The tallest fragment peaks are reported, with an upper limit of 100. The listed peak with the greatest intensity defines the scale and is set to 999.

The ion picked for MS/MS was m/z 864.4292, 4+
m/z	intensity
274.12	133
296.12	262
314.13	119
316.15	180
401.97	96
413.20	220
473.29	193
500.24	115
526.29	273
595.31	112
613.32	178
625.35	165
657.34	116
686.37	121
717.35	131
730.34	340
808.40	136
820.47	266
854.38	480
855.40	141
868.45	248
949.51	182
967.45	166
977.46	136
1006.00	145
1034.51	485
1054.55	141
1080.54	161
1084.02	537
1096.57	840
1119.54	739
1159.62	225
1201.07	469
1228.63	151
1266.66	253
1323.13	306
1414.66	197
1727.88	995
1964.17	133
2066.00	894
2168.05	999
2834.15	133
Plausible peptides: {"VSPSEVIVGWYATGFDITEHSVLIHEYYSR": "likely, 80%", "VSPSEIVVGWYATGFDITEHSVLIHEYYSR": "unlikely, 5%"}
The peaks leave doubt about the order of one residue pair.
Measured neutral mass: 3453.688 Da
Fragment assignments, assuming the first: int PSE-H2O = 296.12, int PSE = 314.13, int SEV = 316.15, int PSEV = 413.20, b5 = 500.24, int PSEVI = 526.29, int PSEVIV = 625.35, y13-H2O²⁺ = 808.40, y6 = 854.38, y7 = 967.45, b10 = 1054.55, y8 = 1080.54, y18²⁺ = 1084.02, y19²⁺ = 1119.54, y20²⁺ = 1201.07, y10 = 1266.66, y17 = 2066.00

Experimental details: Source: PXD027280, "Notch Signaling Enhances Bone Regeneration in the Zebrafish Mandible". Taxonomy: Danio rerio. Sample details: material: regenerating mandible tissue. Enzyme used for proteolysis: trypsin. Spectra were acquired on Q Exactive HF. Fragment m/z values are singly charged equivalents where a charge could be assigned, and as recorded otherwise.